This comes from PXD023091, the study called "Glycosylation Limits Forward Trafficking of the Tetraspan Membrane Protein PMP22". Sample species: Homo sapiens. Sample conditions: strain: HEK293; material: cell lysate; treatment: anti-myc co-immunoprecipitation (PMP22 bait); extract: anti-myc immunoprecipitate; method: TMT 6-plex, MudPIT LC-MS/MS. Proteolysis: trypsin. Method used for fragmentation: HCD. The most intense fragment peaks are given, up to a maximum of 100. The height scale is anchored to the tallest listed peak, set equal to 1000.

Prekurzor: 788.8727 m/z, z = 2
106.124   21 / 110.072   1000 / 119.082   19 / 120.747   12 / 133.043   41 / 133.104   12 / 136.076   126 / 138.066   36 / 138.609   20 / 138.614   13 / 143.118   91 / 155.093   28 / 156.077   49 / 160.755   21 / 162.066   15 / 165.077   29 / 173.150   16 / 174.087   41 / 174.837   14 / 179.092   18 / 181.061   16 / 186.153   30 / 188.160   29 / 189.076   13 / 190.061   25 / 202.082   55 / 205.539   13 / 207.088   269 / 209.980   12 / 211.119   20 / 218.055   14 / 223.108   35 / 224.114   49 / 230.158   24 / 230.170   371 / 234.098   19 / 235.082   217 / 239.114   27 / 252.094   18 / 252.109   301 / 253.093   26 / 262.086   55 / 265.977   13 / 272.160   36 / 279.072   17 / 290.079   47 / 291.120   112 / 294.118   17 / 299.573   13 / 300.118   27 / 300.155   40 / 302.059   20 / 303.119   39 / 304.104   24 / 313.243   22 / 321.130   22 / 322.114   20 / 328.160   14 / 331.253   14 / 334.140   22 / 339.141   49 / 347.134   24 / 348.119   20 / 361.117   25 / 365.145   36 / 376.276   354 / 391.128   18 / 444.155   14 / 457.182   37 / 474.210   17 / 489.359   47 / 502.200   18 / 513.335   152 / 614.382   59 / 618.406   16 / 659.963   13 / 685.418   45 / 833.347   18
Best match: HNSYTC[Carbamidomethyl]EATHK[TMT6plex]
Confidence: almost certain, 99%
Formula: C63[13C]4H102N19[15N]O22S
Mass error: +0.4 ppm
Bond coverage: 7 of 10
Precursor neutral mass: 1575.731 Da
Peak assignments:
110.072 H immonium
230.170 whole tag
376.276 y1
252.109 b2
235.082 b2-NH3
513.335 y2
136.076 Y immonium
614.382 y3
202.082 int. NS
262.086 int. TC[Carbamidomethyl]
224.114 a2
339.141 b3
290.079 int. C[Carbamidomethyl]E
685.418 y4
174.087 int. NS-CO
133.043 C(cam) immonium
365.145 int. NSY
239.114 int. TH
361.117 int. C[Carbamidomethyl]EA
347.134 int. NSY-H2O
321.130 b3-H2O
322.114 b3-NH3
211.119 int. TH-CO
234.098 b2-H2O
391.128 int. TC[Carbamidomethyl]E
502.200 b4
474.210 a4